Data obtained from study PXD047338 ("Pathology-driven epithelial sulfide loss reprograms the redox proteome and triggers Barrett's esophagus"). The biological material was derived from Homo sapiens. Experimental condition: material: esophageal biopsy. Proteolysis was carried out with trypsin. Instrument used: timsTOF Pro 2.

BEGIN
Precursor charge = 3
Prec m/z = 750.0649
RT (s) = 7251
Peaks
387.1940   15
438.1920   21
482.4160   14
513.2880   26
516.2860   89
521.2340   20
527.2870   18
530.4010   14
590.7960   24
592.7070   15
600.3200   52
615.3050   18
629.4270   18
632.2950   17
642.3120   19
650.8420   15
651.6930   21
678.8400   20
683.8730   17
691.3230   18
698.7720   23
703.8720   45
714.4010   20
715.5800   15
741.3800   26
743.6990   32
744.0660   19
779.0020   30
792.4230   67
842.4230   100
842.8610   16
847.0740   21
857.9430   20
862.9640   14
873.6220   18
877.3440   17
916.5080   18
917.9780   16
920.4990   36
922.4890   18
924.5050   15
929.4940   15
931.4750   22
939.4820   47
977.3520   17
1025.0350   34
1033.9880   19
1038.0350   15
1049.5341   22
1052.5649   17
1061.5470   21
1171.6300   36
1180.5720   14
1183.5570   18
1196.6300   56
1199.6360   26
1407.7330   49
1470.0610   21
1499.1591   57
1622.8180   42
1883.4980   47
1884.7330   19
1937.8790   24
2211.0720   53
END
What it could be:
1. TVRQN[Deamidated]LEPLFEQYINNLR [30%]
2. TVRQ[Deamidated]NLEPLFEQYINNLR [10%]
Too few site-determining ions to place the modification firmly.
Peak identities under the best match: 516.2860 y4 | 792.4230 y6 | 920.4990 y7 | 1049.5341 y8 | 703.8720 y11 2+ | 842.4230 b7 | 939.4820 b8 | 1052.5649 b9 | 1199.6360 b10 | 600.3200 b10 2+ | 857.9430 b14-H2O 2+ | 744.0660 prec-H2O 3+